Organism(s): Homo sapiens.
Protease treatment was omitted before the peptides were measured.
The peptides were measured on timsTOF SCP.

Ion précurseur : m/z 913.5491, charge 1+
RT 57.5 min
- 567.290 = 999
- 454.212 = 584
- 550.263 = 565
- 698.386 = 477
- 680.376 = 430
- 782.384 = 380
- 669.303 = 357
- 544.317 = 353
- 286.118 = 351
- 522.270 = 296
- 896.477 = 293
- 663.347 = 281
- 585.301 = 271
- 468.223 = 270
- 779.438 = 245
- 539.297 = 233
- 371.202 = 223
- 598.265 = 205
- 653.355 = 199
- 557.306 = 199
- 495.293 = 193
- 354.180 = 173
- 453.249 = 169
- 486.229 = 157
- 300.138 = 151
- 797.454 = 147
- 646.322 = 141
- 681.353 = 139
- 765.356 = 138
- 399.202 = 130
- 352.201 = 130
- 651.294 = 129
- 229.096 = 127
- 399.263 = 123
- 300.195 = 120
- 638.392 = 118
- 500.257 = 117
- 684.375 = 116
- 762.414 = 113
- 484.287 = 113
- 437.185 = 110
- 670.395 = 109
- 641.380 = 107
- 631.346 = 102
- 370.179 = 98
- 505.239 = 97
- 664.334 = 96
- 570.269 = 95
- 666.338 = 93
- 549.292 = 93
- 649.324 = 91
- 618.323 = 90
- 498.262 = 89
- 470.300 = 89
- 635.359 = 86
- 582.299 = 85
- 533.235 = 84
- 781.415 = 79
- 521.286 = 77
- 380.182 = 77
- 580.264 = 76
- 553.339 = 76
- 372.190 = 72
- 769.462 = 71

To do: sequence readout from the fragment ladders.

Charge 1+ and m/z 913.5491 put the neutral mass of the precursor at 912.542 Da.

b series read N-terminus first; origin at a proton (1.007):
b2 229.096: +228.089 = perhaps M + P, or N + N (order unknown)
b3 286.118: +57.022 = G
b4 399.202: +113.084 = L/I
b5 486.229: +87.027 = S
b6 585.301: +99.072 = V
b7 698.386: +113.085 = L/I
b8 797.454: +99.068 = V
Whole peptide (MH+, less water) minus the last b ion: 98.08 = V with the terminal -0.98

Reading, N- to C-terminus: [gap 228.089]GLSVLVV-(amid) (unresolved stretches are given as masses). L stands for leucine or isoleucine, which have the same mass.

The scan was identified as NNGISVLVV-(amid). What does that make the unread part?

The gap of 228.089 is NN, calculated 228.086.
Its calculated mass is 912.539 Da, and the precursor gives 912.542.

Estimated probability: 99%
Annotation: b2 at 229.096; b3 at 286.118; int. ISV at 300.195; a4 at 371.202; int. NGIS at 372.190; b4 at 399.202; int. SVLV at 399.263; b5-H2O at 468.223; b5 at 486.229; a6 at 557.306; b6-H2O at 567.290; b6 at 585.301; a7 at 670.395; b7-H2O at 680.376; b7-NH3 at 681.353; b7 at 698.386; a8 at 769.462; b8-H2O at 779.438; b8 at 797.454